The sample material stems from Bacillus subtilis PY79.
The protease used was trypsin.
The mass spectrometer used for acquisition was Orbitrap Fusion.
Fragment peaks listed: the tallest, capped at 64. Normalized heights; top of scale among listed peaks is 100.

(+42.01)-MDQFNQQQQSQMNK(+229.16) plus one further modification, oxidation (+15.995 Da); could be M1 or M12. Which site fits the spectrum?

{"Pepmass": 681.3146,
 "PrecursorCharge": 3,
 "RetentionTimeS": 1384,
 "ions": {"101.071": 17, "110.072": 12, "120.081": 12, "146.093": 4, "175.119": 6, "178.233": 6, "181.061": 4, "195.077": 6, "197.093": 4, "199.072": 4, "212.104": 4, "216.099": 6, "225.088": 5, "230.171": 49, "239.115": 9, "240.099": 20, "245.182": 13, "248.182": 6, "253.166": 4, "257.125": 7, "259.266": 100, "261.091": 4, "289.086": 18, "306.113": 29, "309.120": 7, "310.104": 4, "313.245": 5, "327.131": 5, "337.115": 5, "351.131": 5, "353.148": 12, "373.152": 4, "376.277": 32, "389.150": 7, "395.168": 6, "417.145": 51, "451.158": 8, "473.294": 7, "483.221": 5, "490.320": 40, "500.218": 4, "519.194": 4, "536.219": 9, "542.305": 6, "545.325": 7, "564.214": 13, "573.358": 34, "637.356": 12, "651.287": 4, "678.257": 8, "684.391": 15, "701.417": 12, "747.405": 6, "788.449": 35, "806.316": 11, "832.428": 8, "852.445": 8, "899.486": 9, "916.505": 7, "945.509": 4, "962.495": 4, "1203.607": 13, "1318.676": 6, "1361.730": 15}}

With the modification on M12 there is a fit to b2 at 289.086, b3 at 417.145 and b4 at 564.214; with it on M1 there is not. The location is M12: (+42.01)-MDQFNQQQQSQM(+15.99)NK(+229.16).

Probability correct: 0.99
Fragment assignments: 101.071 (Q immonium) | 120.081 (F immonium) | 230.171 (whole tag) | 261.091 (a2) | 289.086 (b2) | 376.277 (y1) | 389.150 (a3) | 417.145 (b3) | 473.294 (y2-NH3) | 490.320 (y2) | 536.219 (a4) | 564.214 (b4) | 573.358 (y3-CH4SO) | 637.356 (y3) | 678.257 (b5) | 701.417 (y4-CH4SO) | 747.405 (y4-H2O) | 788.449 (y5-CH4SO) | 806.316 (b6) | 852.445 (y5) | 916.505 (y6-CH4SO) | 962.495 (y6-H2O)